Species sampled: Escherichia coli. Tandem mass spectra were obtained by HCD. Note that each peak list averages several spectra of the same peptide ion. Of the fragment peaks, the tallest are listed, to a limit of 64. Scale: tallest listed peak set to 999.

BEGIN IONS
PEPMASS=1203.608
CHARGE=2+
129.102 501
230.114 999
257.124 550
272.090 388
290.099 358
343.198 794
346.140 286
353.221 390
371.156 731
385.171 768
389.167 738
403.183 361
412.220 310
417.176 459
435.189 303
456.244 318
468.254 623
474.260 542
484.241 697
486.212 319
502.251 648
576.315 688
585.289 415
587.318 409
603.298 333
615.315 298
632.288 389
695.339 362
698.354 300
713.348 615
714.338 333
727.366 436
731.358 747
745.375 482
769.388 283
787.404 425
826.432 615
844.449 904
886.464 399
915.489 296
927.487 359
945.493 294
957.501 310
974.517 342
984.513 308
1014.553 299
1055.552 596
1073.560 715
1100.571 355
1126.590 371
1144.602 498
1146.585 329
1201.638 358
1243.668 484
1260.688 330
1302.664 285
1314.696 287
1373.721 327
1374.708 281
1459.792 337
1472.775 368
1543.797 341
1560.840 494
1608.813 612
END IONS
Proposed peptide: AGQVLGNSAPFAFHEDFTGITVK (0.60)
Peaks accounted for:
m/z 1608.813: y14
m/z 257.124: b3
m/z 129.102: y1-H2O
m/z 727.366: b8
m/z 1146.585: y10